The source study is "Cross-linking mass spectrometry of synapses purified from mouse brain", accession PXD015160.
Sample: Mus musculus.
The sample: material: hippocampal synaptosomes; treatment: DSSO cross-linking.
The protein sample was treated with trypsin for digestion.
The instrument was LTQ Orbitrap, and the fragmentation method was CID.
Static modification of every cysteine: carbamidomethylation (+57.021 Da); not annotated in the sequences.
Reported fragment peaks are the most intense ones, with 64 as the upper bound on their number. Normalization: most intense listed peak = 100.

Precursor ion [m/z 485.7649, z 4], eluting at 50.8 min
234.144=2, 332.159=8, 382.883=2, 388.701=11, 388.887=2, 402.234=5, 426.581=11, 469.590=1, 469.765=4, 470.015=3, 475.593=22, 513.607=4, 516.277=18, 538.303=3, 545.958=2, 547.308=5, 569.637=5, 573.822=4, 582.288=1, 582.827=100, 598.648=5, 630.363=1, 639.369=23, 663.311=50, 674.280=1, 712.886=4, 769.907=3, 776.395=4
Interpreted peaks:
y2 234.144
y4 402.234
y5 516.277
y6 663.311
y6++ 332.159
y7 776.395
y7++ 388.701
b10++ 547.308
b11++ 582.827
b11+++ 388.887
b12++ 639.369
b12+++ 426.581
b13++ 712.886
b13+++ 475.593
b14++ 769.907
b14+++ 513.607
b15+++ 545.958
b16+++ 569.637
b17+++ 598.648
b10-H2O++ 538.303
b11-H2O++ 573.822
b12-H2O++ 630.363
prec-CH4SO++++ 469.765
prec-CH4SO++++ isotope 470.015
Best candidate: PIRRPISADSAIM[Oxidation]NPASK
Estimated confidence: very likely, 90%
Mods: oxidation on M13; Calculated monoisotopic mass: 1939.0309 Da; Explained intensity: 98%; Observed mass: 1939.030 Da; Specificity: one end was not made by the enzyme; Residues the ladder does not order: P1-S10